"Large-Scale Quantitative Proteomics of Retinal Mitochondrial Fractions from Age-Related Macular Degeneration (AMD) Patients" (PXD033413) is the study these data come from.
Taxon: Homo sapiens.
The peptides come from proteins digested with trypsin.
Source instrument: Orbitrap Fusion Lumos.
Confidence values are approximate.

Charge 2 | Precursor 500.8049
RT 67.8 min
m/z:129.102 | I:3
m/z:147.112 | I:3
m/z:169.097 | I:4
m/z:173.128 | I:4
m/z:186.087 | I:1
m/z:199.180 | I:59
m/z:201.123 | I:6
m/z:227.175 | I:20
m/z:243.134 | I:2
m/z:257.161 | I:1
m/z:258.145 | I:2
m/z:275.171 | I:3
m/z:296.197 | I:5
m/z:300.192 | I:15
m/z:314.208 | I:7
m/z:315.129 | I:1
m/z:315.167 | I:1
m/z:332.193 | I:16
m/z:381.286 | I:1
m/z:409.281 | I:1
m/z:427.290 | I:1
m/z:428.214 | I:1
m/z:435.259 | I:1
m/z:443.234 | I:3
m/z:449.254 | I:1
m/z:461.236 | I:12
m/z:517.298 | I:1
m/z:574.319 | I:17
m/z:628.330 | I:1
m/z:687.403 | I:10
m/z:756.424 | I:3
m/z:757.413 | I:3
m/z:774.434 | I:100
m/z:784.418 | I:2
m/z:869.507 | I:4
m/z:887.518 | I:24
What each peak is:
129.10: y1-18
147.11: y1
173.13: int(LS-28)
186.09: int(GQ)
199.18: a2
201.12: int(LS)
227.18: b2
243.13: int(LE)
257.16: y2-18
258.15: y2-17
275.17: y2
296.20: b3-18
314.21: b3
315.13: int(EGQ)
315.17: y3-17
332.19: y3
409.28: b4-18
427.29: b4
428.21: int(LEGQ)
435.26: y8-18^2+
461.24: y4
574.32: y5
687.40: y6
756.42: y7-18
757.41: y7-17
774.43: y7
869.51: y8-18
887.52: y8
First choice: ILSLLEGQK
Assignment confidence: 0.99
Formula: C45H81N11O14
Error: -1.2 ppm
Share of listed intensity explained: 91%
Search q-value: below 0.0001
Protein match: Aldehyde dehydrogenase family 3 member A2 (ALDH3A2, P51648)
Position in protein: 291-299
Protein's organism: Homo sapiens